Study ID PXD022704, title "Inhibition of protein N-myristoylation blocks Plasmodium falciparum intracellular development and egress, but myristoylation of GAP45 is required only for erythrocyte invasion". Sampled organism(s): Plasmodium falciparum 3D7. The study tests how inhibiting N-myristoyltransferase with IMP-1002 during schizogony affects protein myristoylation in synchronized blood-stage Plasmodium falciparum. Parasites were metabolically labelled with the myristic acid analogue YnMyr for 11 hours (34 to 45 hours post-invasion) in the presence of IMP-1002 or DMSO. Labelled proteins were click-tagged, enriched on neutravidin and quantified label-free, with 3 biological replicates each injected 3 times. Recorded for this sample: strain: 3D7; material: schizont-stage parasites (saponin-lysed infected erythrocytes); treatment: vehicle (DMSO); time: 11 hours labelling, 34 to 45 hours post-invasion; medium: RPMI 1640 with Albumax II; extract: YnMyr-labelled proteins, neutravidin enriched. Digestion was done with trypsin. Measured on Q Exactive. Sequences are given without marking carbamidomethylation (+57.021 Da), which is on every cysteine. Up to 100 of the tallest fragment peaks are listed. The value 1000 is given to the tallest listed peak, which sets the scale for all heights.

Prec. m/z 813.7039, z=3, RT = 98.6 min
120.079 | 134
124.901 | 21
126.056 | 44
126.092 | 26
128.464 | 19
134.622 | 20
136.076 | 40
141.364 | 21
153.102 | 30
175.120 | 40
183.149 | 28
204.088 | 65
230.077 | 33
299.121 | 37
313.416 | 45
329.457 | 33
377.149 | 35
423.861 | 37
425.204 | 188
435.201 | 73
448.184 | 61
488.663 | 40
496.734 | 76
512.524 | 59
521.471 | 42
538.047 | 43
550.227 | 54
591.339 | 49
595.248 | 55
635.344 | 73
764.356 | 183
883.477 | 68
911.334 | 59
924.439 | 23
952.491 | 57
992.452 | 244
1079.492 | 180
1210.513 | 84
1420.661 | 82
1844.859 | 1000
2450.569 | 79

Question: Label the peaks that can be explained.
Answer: 175.120 is y1+; 435.201 is y3+; 550.227 is y4+; 764.356 is y6+; 992.452 is y8+; 496.734 is y8++; 1079.492 is y9+; 1210.513 is y10+; 1420.661 is y12+; 1844.859 is y16+; 230.077 is b3+; 377.149 is b4+; 448.184 is b5+; 595.248 is b6+; 425.204 is internal PPTE; 635.344 is internal PPTEPL; 120.079 is imm. F

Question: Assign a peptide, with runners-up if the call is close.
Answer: DGGFAFPPTEPLMSPMTLDEMR [confident]